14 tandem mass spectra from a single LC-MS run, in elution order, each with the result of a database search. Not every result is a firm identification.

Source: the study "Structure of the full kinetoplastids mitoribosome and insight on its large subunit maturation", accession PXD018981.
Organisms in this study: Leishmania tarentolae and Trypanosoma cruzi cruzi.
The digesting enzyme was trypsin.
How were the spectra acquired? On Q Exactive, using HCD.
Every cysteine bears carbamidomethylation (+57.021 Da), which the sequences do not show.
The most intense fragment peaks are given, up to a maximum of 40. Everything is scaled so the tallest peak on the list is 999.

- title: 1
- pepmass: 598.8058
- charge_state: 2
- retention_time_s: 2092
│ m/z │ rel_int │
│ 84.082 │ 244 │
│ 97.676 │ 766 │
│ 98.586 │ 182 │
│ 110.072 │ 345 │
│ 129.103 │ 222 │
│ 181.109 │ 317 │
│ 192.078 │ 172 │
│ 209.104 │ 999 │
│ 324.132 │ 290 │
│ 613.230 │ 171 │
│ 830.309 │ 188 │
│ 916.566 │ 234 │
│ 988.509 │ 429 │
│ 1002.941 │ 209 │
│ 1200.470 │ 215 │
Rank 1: AHDAELGVQTR
Estimated confidence: low, 60%
Fragment ions: y_9 (988.509) | b_2 (209.104) | b_3 (324.132) | a_2 (181.109) | immonium H (110.072)

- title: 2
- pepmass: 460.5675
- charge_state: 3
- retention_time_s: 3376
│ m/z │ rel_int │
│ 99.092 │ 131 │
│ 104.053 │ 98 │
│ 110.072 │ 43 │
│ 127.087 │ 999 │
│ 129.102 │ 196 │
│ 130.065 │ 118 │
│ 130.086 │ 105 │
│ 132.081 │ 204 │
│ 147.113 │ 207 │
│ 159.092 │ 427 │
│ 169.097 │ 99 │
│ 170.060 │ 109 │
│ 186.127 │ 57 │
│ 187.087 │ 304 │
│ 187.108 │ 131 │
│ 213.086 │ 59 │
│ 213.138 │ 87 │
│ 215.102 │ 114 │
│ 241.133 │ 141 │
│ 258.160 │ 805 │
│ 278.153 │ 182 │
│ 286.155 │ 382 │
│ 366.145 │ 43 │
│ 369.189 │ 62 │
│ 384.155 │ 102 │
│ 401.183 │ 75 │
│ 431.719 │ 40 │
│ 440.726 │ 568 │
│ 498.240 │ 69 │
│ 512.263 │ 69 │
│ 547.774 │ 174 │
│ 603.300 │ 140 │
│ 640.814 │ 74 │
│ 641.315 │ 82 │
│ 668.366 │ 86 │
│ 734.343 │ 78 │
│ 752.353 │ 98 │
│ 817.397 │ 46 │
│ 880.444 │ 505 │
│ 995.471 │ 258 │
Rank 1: VWVDPDRPHMK
Estimated confidence: very high, 99%
Fragment ions: y_1 (147.113) | y_2 (278.153) | y_4 (512.263) | y_5 (668.366) | y_7 (880.444) | y_7++ (440.726) | y_8 (995.471) | y_8++ (498.240) | y_9++ (547.774) | y_10++ (640.814) | b_2 (286.155) | y_1-H2O (129.102) | y_1-NH3 (130.086) | y_7-H2O++ (431.719) | a_2 (258.160) | int VD-CO (187.108) | int DP (213.086) | int VD (215.102) | int PDR (369.189) | int WVD (401.183) | int PDRPH (603.300) | int PDRPHM (734.343) | immonium M (104.053) | immonium H (110.072) | immonium W (159.092) | y_10++ M+1 (641.315)

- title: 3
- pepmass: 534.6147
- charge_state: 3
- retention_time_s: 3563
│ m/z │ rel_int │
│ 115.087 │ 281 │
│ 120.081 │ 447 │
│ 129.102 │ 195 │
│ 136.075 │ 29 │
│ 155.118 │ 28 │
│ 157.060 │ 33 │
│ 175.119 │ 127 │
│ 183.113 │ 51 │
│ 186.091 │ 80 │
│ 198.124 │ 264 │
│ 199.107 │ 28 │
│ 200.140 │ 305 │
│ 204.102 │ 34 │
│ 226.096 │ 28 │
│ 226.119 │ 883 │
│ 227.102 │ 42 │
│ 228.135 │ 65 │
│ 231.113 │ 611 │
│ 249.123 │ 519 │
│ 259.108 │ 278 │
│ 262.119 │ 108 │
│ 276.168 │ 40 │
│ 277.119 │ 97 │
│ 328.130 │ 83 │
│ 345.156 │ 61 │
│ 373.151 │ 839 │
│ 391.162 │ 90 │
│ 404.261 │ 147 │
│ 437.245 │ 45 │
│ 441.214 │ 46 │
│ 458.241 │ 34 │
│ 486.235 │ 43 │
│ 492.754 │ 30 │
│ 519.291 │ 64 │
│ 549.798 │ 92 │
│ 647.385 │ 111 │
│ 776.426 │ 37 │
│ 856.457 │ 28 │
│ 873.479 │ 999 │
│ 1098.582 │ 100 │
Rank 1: EFNLPQPEKDKTR
Estimated confidence: very high, 99%
Fragment ions: y_1 (175.119) | y_2 (276.168) | y_3 (404.261) | y_4 (519.291) | y_5 (647.385) | y_6 (776.426) | y_7 (873.479) | y_7++ (437.245) | y_9 (1098.582) | y_9++ (549.798) | b_2 (277.119) | b_3 (391.162) | y_7-NH3 (856.457) | y_8-NH3++ (492.754) | b_2-H2O (259.108) | b_3-H2O (373.151) | b_4-H2O (486.235) | a_2 (249.123) | int PQ-CO (198.124) | int PE-CO (199.107) | int NL-CO (200.140) | int PQ (226.119) | int PE (227.102) | int NL (228.135) | int FN (262.119) | immonium F (120.081)

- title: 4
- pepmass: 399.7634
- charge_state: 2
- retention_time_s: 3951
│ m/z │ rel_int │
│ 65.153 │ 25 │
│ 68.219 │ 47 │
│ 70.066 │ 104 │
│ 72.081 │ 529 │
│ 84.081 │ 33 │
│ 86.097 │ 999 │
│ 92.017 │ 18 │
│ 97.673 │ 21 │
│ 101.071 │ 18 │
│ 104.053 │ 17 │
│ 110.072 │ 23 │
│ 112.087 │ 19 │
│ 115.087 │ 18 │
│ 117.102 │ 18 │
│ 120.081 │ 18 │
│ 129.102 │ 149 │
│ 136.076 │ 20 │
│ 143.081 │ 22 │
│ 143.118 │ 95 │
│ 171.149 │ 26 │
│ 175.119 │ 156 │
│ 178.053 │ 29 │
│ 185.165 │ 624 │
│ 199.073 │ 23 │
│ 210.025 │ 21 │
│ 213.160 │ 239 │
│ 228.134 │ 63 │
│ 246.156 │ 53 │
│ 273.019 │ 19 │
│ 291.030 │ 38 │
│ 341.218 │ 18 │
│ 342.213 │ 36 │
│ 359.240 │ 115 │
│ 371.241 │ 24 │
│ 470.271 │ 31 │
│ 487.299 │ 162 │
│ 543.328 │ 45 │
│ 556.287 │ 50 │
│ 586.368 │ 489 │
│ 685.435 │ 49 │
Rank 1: LVVQLAR
Estimated confidence: very high, 99%
Fragment ions: y_1 (175.119) | y_2 (246.156) | y_3 (359.240) | y_4 (487.299) | y_5 (586.368) | y_6 (685.435) | b_2 (213.160) | y_3-NH3 (342.213) | y_4-NH3 (470.271) | a_2 (185.165) | int VQ (228.134) | int VQL (341.218) | immonium V (72.081) | immonium L/I (86.097) | immonium Q (101.071) | immonium R-NH3 (112.087)

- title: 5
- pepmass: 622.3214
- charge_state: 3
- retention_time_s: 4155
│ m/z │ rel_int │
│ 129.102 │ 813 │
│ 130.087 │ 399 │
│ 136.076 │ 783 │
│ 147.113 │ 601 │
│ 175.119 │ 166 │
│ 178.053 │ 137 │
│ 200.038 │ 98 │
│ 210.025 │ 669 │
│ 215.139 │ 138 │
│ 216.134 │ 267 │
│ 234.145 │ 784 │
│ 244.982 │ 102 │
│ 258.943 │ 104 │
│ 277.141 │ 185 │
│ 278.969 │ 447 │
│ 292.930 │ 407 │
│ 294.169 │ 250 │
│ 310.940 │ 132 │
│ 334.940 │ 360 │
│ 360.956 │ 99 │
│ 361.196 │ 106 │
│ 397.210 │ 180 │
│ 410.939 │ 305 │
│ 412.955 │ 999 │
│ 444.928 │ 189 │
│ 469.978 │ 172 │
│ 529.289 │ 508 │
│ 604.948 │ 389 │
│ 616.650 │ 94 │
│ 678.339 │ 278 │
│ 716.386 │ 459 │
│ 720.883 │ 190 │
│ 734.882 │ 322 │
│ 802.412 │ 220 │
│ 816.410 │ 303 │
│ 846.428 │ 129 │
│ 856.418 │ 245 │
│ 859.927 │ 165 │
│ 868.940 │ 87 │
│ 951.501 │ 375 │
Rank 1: ELNREVDRATNGLYSK
Estimated confidence: high, 90%
Fragment ions: y_1 (147.113) | y_2 (234.145) | y_3 (397.210) | b_7 (856.418) | b_12++ (678.339) | b_13++ (734.882) | b_14++ (816.410) | b_15++ (859.927) | y_1-H2O (129.102) | y_1-NH3 (130.087) | y_2-H2O (216.134) | a_2 (215.139) | precursor-NH3+++ (616.650) | immonium Y (136.076)

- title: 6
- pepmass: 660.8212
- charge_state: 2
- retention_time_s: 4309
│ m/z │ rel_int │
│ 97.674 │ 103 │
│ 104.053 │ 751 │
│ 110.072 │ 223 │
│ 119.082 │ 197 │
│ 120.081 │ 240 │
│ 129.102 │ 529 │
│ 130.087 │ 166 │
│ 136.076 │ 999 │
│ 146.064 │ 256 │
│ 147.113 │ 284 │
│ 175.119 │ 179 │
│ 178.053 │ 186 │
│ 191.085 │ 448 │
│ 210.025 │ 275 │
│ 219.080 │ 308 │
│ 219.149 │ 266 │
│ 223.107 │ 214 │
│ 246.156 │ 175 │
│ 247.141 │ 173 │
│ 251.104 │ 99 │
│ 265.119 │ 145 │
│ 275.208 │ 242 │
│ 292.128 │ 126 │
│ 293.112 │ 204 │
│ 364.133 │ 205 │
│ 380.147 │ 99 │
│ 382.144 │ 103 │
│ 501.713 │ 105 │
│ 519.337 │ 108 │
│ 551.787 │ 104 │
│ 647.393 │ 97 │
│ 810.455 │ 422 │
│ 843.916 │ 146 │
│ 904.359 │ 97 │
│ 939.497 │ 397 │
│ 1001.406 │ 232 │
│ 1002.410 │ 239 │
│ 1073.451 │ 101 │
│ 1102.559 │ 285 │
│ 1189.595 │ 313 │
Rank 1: MSYEYQMLKK
Estimated confidence: very high, 99%
Fragment ions: y_1 (147.113) | y_2 (275.208) | y_4 (519.337) | y_5 (647.393) | y_6 (810.455) | y_7 (939.497) | y_8 (1102.559) | y_8++ (551.787) | y_9 (1189.595) | b_2 (219.080) | b_3 (382.144) | y_1-H2O (129.102) | y_1-NH3 (130.087) | b_3-H2O (364.133) | a_2 (191.085) | int SY-CO (223.107) | int SY (251.104) | int YE-CO (265.119) | int YQ (292.128) | int YE (293.112) | int SYE (380.147) | immonium M (104.053) | immonium Y (136.076)

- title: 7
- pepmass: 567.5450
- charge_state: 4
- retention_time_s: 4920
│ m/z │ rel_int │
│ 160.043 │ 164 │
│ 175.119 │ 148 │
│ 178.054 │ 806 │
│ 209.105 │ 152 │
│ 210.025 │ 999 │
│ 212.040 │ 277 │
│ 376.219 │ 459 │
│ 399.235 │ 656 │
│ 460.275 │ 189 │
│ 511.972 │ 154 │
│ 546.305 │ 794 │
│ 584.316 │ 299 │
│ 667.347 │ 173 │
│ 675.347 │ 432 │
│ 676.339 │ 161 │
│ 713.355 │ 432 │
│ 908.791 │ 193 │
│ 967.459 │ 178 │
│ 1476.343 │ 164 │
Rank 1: RLEFENGPLRDQVEAHTQK
Estimated confidence: high, 90%
Fragment ions: y_3 (376.219) | y_5 (584.316) | y_6 (713.355) | b_3 (399.235) | b_4 (546.305) | b_5 (675.347) | int AH (209.105)

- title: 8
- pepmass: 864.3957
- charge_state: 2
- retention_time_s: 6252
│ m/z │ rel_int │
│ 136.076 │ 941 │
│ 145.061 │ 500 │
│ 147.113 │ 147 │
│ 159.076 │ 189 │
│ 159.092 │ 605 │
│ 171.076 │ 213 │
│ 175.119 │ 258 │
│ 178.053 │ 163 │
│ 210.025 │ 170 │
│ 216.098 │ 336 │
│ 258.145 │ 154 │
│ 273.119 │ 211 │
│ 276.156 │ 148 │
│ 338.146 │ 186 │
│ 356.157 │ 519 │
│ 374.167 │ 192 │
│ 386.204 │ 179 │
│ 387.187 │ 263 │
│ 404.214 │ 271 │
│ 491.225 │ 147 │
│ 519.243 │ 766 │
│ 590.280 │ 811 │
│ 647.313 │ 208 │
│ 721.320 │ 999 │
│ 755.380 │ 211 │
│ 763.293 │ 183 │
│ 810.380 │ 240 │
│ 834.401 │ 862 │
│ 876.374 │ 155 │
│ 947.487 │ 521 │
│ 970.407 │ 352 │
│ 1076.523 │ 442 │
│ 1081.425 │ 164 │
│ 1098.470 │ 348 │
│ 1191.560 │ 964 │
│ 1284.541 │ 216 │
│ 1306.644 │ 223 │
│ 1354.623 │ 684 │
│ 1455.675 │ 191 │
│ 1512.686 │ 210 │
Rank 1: SGAGTYDELLMADQEK
Estimated confidence: very high, 99%
Fragment ions: y_1 (147.113) | y_2 (276.156) | y_3 (404.214) | y_4 (519.243) | y_5 (590.280) | y_6 (721.320) | y_7 (834.401) | y_8 (947.487) | y_9 (1076.523) | y_10 (1191.560) | y_11 (1354.623) | y_12 (1455.675) | y_13 (1512.686) | b_2 (145.061) | b_3 (216.098) | b_4 (273.119) | b_5 (374.167) | y_2-H2O (258.145) | y_3-H2O (386.204) | y_3-NH3 (387.187) | b_5-H2O (356.157) | b_8-H2O (763.293) | b_9-H2O (876.374) | int GT (159.076) | immonium Y (136.076)

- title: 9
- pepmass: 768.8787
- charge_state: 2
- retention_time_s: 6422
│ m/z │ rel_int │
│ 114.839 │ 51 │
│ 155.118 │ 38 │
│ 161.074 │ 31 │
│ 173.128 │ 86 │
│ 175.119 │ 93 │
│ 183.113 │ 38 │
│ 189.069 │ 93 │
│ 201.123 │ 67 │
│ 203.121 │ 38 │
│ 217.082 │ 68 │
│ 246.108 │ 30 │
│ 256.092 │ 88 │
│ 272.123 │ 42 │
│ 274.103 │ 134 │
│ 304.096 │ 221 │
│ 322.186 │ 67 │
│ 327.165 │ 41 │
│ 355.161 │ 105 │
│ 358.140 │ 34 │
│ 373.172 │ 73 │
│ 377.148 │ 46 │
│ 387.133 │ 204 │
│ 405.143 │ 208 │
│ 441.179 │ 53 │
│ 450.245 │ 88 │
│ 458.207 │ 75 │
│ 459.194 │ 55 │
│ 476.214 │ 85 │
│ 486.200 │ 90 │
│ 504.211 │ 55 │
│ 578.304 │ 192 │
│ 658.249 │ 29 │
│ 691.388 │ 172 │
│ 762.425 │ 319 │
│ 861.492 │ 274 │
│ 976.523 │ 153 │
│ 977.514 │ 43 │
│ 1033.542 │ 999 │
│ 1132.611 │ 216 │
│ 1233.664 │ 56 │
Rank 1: MGDTVGDVAIQQFR
Estimated confidence: very high, 99%
Fragment ions: y_1 (175.119) | y_2 (322.186) | y_3 (450.245) | y_4 (578.304) | y_5 (691.388) | y_6 (762.425) | y_7 (861.492) | y_8 (976.523) | y_9 (1033.542) | y_10 (1132.611) | y_11 (1233.664) | b_2 (189.069) | b_3 (304.096) | b_4 (405.143) | b_5 (504.211) | b_4-H2O (387.133) | b_5-H2O (486.200) | b_7-H2O (658.249) | a_2 (161.074) | a_4 (377.148) | a_5 (476.214) | int TV-CO (173.128) | int TV-H2O (183.113) | int TV (201.123) | int DT (217.082) | int GDT-H2O (256.092) | int VGD (272.123) | int GDT (274.103) | int GDTV (373.172)

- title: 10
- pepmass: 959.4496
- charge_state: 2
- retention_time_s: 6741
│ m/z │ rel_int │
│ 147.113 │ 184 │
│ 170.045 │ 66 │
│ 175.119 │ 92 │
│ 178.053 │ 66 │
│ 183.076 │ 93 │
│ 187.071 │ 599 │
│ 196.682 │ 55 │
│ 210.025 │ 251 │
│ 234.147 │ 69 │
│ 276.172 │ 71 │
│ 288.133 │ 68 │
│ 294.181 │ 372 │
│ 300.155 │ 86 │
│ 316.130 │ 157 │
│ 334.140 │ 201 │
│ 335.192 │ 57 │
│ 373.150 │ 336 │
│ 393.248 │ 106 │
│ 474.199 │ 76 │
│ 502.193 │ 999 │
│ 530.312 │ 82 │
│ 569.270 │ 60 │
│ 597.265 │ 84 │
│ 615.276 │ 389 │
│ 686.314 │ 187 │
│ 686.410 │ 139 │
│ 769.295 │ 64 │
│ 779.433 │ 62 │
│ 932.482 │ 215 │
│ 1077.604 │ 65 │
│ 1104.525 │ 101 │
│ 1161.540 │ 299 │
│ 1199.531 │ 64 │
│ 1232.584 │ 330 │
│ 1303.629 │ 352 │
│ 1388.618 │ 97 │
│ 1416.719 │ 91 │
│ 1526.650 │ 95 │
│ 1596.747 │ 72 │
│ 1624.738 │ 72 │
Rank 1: (-17.03)-QGFGELAAGGDMDRHVFK
Estimated confidence: very high, 99%
Fragment ions: y_1 (147.113) | y_2 (294.181) | y_3 (393.248) | y_4 (530.312) | y_5 (686.410) | y_7 (932.482) | y_9 (1104.525) | y_10 (1161.540) | y_11 (1232.584) | y_12 (1303.629) | y_13 (1416.719) | b_3 (316.130) | b_4 (373.150) | b_5 (502.193) | b_6 (615.276) | b_7 (686.314) | b_16 (1624.738) | y_2-H2O (276.172) | b_6-H2O (597.265) | a_3 (288.133) | a_5 (474.199) | int GE (187.071) | int GEL (300.155) | int FGE (334.140)

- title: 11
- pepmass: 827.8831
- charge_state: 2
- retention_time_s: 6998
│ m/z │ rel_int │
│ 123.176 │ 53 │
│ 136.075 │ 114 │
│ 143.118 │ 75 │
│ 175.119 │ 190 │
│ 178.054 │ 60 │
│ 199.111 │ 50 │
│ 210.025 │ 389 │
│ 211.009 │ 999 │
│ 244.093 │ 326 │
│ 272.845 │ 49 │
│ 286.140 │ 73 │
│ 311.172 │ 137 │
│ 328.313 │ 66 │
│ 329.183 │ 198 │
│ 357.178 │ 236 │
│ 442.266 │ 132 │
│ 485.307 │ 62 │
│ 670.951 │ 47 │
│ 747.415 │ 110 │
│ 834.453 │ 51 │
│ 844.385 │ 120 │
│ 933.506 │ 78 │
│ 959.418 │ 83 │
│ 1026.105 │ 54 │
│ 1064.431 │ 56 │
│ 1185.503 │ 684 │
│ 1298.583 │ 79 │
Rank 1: ADGLLPEDYVYEDR
Estimated confidence: high, 90%
Fragment ions: y_1 (175.119) | y_6 (844.385) | y_7 (959.418) | y_9 (1185.503) | y_10 (1298.583) | b_3 (244.093) | b_4 (357.178) | a_4 (329.183) | int DGL (286.140) | immonium Y (136.075)

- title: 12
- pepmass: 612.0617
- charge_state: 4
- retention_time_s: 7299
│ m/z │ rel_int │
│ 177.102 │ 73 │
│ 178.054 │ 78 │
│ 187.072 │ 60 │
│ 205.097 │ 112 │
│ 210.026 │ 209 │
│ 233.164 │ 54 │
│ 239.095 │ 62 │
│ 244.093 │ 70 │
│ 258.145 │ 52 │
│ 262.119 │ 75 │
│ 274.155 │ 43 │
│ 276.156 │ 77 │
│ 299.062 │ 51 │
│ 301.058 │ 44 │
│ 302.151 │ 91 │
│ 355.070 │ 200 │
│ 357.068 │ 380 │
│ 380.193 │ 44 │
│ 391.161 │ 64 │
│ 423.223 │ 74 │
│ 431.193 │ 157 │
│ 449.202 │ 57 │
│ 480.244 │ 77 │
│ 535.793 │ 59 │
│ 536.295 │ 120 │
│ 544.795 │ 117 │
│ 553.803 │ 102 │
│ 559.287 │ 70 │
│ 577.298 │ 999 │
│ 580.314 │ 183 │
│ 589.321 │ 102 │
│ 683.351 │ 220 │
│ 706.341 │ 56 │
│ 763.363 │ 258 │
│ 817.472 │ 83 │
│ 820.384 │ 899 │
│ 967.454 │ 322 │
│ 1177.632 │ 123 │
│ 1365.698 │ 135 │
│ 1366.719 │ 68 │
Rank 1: ELHRPALTTSAMGLFGGEPGFEK
Estimated confidence: very high, 99%
Fragment ions: y_2 (276.156) | y_3 (423.223) | y_4 (480.244) | y_5 (577.298) | y_6 (706.341) | y_7 (763.363) | y_8 (820.384) | y_9 (967.454) | b_3 (380.193) | b_4 (536.295) | b_7 (817.472) | b_10++ (553.803) | b_11 (1177.632) | b_11++ (589.321) | b_13 (1365.698) | b_13++ (683.351) | y_2-H2O (258.145) | y_5-H2O (559.287) | b_10-H2O++ (544.795) | b_11-H2O++ (580.314) | int FG-CO (177.102) | int GE (187.072) | int FG (205.097) | int GGE (244.093) | int FGG (262.119) | int MGL (302.151) | int FGGE (391.161) | int EPGF (431.193)

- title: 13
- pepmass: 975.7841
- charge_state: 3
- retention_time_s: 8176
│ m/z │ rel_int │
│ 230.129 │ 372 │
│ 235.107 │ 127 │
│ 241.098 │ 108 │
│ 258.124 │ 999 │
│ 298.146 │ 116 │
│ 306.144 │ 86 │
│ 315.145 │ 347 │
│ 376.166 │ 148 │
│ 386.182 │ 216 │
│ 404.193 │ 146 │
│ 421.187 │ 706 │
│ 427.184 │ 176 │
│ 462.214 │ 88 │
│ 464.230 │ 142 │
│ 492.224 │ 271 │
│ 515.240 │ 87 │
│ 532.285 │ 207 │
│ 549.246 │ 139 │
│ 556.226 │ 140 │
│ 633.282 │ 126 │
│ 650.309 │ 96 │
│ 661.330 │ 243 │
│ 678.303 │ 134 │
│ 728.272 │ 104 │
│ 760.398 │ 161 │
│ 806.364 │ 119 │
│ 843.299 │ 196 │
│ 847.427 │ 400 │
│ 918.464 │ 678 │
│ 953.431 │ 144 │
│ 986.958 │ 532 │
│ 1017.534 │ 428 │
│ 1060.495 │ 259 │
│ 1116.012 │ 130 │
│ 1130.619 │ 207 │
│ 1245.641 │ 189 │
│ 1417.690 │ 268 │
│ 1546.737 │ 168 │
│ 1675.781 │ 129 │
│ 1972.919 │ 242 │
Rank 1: WAYAWQFPAEEEGDDIVASVEKNDR
Estimated confidence: very high, 99%
Fragment ions: y_3 (404.193) | y_4 (532.285) | y_5 (661.330) | y_6 (760.398) | y_7 (847.427) | y_8 (918.464) | y_9 (1017.534) | y_10 (1130.619) | y_11 (1245.641) | y_13 (1417.690) | y_14 (1546.737) | y_15 (1675.781) | y_18 (1972.919) | y_18++ (986.958) | y_19++ (1060.495) | b_2 (258.124) | b_3 (421.187) | b_4 (492.224) | b_5 (678.303) | b_6 (806.364) | b_7 (953.431) | y_3-H2O (386.182) | y_20-NH3++ (1116.012) | a_2 (230.129) | a_4 (464.230) | a_5 (650.309) | int AY (235.107) | int AYA (306.144) | int WQ (315.145) | int PAEE (427.184) | int WQF (462.214) | int YAWQ (549.246) | int PAEEE (556.226)

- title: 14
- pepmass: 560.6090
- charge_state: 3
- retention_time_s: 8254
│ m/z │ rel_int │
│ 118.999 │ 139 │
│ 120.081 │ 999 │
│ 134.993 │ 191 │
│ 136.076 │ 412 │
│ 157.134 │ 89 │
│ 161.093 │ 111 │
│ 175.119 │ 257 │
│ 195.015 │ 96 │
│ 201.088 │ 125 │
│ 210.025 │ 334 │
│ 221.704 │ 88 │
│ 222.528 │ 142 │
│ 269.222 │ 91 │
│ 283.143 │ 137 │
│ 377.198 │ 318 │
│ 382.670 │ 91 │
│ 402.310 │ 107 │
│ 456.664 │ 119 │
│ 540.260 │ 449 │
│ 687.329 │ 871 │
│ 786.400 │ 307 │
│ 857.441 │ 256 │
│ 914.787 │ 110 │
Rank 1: TSSYAEALAVFYAMR
Estimated confidence: high, 90%
Fragment ions: y_1 (175.119) | y_3 (377.198) | y_4 (540.260) | y_5 (687.329) | y_6 (786.400) | y_7 (857.441) | a_2 (161.093) | int AE (201.088) | immonium F (120.081) | immonium Y (136.076)